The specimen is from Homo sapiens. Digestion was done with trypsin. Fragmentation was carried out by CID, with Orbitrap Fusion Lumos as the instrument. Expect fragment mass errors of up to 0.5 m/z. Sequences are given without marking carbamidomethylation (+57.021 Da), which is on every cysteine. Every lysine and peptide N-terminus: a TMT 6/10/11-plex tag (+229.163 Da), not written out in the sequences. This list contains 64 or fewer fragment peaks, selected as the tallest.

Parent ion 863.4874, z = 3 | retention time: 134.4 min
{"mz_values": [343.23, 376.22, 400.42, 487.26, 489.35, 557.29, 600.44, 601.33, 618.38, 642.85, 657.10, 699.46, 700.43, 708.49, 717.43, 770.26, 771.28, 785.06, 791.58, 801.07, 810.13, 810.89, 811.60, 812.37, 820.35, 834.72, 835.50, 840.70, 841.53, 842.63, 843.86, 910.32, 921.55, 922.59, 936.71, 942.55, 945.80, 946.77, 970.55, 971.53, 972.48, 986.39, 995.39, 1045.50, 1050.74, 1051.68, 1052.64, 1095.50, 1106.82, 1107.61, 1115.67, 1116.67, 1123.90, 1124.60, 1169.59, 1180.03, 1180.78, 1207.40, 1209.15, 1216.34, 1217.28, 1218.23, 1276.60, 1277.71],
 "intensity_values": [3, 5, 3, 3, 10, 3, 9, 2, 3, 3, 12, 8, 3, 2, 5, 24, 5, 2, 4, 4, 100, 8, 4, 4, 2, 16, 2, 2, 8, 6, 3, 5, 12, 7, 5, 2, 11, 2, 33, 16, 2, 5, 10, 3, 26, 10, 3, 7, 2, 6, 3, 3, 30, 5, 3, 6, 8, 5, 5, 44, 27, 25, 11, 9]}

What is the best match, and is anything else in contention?
1. LGSLVAAEWRPEEGFVELK (very strong)

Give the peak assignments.
376.22 = y(1) +K | 489.35 = y(2) +L | 618.38 = y(3) +E | 717.43 = y(4) +V | 921.55 = y(6) +GF | 1276.60 = y(9) +PEE | 810.13 = y(11)++ +WR | 945.80 = y(14)++ +AAE | 995.39 = y(15)++ +V | 1123.90 = y(18)++ +GSL | 343.23 = b(1) +L | 487.26 = b(3) +GS | 600.44 = b(4) +L | 699.46 = b(5) +V | 841.53 = b(7) +AA | 970.55 = b(8) +E | 657.10 = b(10)++ +WR | 770.26 = b(12)++ +PE | 834.72 = b(13)++ +E | 942.55 = a(8) | 1050.74 = b(17)++ or y(7) | 922.59 = y(6) isotope | 971.53 = b(8) isotope | 1277.71 = y(9) isotope

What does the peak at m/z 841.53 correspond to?
m/z 841.53 is assigned as b(7), that is, the first 7 residues (LGSLVAA), charge 1+.

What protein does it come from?
tRNA-splicing endonuclease subunit Sen54 (TSEN54, Q7Z6J9), residues 74 to 92.

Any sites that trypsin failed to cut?
None.

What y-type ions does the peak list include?
y1, y2, y3, y4, y6, y9, y11, y14, y15 and y18.